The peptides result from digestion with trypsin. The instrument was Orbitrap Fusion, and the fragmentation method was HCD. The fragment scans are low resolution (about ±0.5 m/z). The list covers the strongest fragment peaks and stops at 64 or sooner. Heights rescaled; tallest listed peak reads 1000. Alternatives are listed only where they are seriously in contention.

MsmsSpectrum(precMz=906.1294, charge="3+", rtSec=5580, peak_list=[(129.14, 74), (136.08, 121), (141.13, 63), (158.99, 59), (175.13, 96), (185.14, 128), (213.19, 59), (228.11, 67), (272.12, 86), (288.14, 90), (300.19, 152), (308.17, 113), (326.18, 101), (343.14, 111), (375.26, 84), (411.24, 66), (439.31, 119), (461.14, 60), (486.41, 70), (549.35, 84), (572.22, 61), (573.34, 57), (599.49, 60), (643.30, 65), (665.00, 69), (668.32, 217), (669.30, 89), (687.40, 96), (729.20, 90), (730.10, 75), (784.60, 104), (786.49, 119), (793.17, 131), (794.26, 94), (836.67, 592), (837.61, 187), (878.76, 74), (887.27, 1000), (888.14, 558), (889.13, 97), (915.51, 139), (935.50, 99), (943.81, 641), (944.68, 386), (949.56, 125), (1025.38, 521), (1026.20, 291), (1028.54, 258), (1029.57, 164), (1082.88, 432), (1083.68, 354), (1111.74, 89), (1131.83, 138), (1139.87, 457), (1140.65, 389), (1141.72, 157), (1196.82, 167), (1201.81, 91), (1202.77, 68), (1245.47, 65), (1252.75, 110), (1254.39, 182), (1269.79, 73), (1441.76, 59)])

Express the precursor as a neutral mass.
Taking the proton mass 1.00728 off the m/z and then multiplying by 3 gives 2715.366 Da.

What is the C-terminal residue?
That is arginine (R).

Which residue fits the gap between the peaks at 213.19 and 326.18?
The gap equals 112.99 and corresponds to leucine or isoleucine (L/I), which has a residue mass of 113.08.

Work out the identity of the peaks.
y1 at 175.13 | y3 at 375.26 | y10^2 at 599.49 | y11^2 at 665.00 | y12^2 at 729.20 | y13^2 at 793.17 | y14^2 at 836.67 | y15^2 at 887.27 | y16^2 at 943.81 | y17^2 at 1025.38 | y18^2 at 1082.88 | y19^2 at 1139.87 | y21^2 at 1252.75 | b2 at 213.19 | b3 at 326.18 | b4 at 439.31 | b6 at 668.32 | b3-18 at 308.17 | b9-17 at 1028.54 | a2 at 185.14 | a4 at 411.24 | imm Y at 136.08 | b6 iso1 at 669.30 | b9-17 iso1 at 1029.57

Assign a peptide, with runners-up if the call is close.
(-17.03)-QTILNDYITSQQMQVNLRPDVTR
Conf.: confident, 99%

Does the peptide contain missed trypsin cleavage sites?
Missed cleavages: none.

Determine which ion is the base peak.
Ion y15^2 is the peak at m/z 887.27: the last 15 residues (TSQQMQVNLRPDVTR), charge 2+.

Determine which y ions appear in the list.
y1, y3, y10, y11, y12, y13, y14, y15, y16, y17, y18, y19 and y21.